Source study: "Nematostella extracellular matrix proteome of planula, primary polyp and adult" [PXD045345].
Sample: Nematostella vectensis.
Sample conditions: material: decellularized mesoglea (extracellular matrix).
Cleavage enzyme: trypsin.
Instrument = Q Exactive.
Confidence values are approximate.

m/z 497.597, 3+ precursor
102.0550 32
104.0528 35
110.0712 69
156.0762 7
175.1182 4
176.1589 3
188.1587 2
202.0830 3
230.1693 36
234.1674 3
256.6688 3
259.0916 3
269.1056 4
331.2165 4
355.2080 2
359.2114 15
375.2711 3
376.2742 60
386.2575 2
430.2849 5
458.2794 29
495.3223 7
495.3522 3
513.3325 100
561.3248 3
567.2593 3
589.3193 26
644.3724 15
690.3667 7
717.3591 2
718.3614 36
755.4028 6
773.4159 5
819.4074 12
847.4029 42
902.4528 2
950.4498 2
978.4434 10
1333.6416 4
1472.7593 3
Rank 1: [TMT6plex]-EVMEEMHK[TMT6plex]
Est. probability: 99%
Other candidates: none found
Mods: a TMT 6/10/11-plex tag on the N-terminus and a TMT 6/10/11-plex tag on K8
Elemental formula: C58[13C]8H109N13[15N]2O19S2
Theoretical neutral mass: 1489.7675 Da
Intensity explained: 92%
Backbone bonds with an ion: 7 of 7
Protein's organism: Nematostella vectensis
Precursor neutral mass: 1489.769 Da
Annotated peaks:
102.0550 32 immonium E
104.0528 35 immonium M
110.0712 69 immonium H
156.0762 7 ?
175.1182 4 ?
176.1589 3 ?
188.1587 2 ?
202.0830 3 ?
230.1693 36 cleaved tag
234.1674 3 ?
256.6688 3 ?
259.0916 3 EE internal
269.1056 4 MH internal
331.2165 4 a1
355.2080 2 ?
359.2114 15 b1
375.2711 3 ?
376.2742 60 y1
386.2575 2 ?
430.2849 5 a2
458.2794 29 b2
495.3223 7 y2-H2O
495.3522 3 ?
513.3325 100 y2
561.3248 3 a3
567.2593 3 ?
589.3193 26 b3
644.3724 15 y3
690.3667 7 a4
717.3591 2 ?
718.3614 36 b4
755.4028 6 y4-H2O
773.4159 5 y4
819.4074 12 a5
847.4029 42 b5
902.4528 2 y5
950.4498 2 a6
978.4434 10 b6
1333.6416 4 ?
1472.7593 3 ?